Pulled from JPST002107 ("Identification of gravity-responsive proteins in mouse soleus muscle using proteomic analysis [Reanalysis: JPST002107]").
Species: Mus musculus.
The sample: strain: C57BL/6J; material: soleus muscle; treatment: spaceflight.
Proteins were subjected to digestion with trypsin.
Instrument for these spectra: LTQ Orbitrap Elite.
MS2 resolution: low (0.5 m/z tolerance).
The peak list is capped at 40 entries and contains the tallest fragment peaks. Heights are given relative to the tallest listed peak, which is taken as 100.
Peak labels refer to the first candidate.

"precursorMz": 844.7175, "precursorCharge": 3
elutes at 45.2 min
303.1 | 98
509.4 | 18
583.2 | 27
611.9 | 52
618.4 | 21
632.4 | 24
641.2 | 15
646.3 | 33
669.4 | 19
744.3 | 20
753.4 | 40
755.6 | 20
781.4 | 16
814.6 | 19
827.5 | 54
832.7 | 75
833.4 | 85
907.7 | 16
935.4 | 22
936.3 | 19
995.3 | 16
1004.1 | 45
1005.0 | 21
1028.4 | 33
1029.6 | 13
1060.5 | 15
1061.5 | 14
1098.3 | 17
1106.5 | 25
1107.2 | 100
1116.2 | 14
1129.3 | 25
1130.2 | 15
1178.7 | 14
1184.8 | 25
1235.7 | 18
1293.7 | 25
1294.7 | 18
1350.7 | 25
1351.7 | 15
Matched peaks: y3 at 303.1; y6 at 618.4; y7 at 755.6; y10 at 1028.4; y11++ at 611.9; y12++ at 669.4; y17++ at 935.4; y18++ at 1004.1; y19++ at 1060.5; y20++ at 1129.3; b13++ at 781.4; y16-H2O++ at 833.4; b5-NH3 at 646.3; b10-NH3 at 1178.7; b19-H2O++ at 1106.5; y10 isotope at 1029.6
Best hit: QFHLHWGSSDDH(+57.02)GSEHTVDGVK
Chance of being right: 0.40
Other contenders: QFHLHWGSSDD(+57.02)HGSEHTVDGVK (confidence 0.15); QFHLHWGSSD(+57.02)DHGSEHTVDGVK (confidence 0.10); QFHLHWGSSDDHGSE(+57.02)HTVDGVK (confidence 0.05); none of these (confidence 0.30)
Measured neutral mass: 2531.131 Da